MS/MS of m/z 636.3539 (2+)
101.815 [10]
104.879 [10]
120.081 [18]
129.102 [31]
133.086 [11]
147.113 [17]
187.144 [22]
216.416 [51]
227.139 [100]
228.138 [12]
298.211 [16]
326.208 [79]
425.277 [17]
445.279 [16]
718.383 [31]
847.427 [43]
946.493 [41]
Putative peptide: (+42.01)-ALVVESWAQVK
Confidence: almost certain, 99%
Lower-ranked matches: nothing close
PTMs: acetylation on the N-terminus
Chemical formula: C59H94N14O17
Theoretical neutral mass: 1270.6921 Da
Mass error: +0.9 ppm
Explained intensity: 74%
Bond coverage: 6 of 10
Protein: Globin domain-containing protein (CAUS1442_LOCUS1760, A0A7R9ZJP1)
Neutral mass: 1270.693 Da
Residues the ladder does not order: A1-L2, S6-W7, A8-V10
Interpreted peaks: 129.102 = y1-H2O; 147.113 = y1; 227.139 = b2; 298.211 = a3; 326.208 = b3; 425.277 = b4; 445.279 = y4; 718.383 = y6; 847.427 = y7; 946.493 = y8

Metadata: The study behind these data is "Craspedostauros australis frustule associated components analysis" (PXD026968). Material from Craspedostauros australis was analysed. Experimental condition: material: frustule (cell wall) extract. Digestion was done with trypsin. Acquisition was done on Q Exactive HF.